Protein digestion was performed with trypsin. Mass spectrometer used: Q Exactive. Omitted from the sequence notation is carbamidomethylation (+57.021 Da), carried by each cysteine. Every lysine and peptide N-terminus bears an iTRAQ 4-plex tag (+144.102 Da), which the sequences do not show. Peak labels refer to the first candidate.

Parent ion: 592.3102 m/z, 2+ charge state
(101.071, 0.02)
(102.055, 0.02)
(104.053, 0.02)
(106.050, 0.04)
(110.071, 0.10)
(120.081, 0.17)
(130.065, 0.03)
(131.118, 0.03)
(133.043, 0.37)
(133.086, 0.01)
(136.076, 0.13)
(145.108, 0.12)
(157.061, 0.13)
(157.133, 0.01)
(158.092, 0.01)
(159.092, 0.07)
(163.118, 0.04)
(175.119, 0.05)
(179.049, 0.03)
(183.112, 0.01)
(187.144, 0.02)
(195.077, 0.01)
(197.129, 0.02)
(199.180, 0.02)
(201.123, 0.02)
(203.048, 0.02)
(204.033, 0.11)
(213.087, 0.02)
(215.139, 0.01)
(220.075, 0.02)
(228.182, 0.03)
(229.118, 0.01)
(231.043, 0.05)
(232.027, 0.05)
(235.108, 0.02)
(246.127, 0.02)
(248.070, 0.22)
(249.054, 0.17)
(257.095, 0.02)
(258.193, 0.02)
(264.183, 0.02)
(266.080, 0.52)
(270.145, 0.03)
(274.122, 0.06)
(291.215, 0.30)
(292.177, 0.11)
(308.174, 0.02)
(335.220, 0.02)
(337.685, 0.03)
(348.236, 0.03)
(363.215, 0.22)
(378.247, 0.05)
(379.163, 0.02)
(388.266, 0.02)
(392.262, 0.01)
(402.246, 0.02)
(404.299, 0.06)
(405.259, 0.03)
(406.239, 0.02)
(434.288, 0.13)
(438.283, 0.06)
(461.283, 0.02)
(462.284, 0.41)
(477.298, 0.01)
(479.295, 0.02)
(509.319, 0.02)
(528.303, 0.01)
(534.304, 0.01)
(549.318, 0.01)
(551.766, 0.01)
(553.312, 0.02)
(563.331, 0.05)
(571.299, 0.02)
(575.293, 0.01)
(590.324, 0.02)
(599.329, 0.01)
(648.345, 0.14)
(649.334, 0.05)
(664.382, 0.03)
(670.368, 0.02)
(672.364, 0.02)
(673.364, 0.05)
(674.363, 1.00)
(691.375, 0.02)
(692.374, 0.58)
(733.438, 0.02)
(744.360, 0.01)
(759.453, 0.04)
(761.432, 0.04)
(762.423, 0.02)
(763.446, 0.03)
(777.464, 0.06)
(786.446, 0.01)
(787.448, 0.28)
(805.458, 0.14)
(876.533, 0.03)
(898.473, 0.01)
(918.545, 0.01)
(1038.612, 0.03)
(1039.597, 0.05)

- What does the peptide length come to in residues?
  9 residues.

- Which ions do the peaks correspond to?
  y1 = 106.050 | y2 = 266.080 | y3 = 379.163 | b1 = 292.177 | b2 = 363.215 | b3 = 462.284 | b5 = 692.374 | b6 = 805.458 | b7 = 918.545 | y2-H2O = 248.070 | b5-H2O = 674.363 | b6-H2O = 787.448 | a1 = 264.183 | a2 = 335.220 | a3 = 434.288 | a5 = 664.382 | a6 = 777.464 | int TL-CO = 187.144 | int TL-H2O = 197.129 | int VE-CO = 201.123 | int TL = 215.139 | int VE = 229.118 | int IC-CO = 246.127 | int IC = 274.122 | immonium E = 102.055 | immonium F = 120.081 | immonium C(cam) = 133.043 | intact tag = 145.108

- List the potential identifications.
  FAVETLICS (prob. 0.99)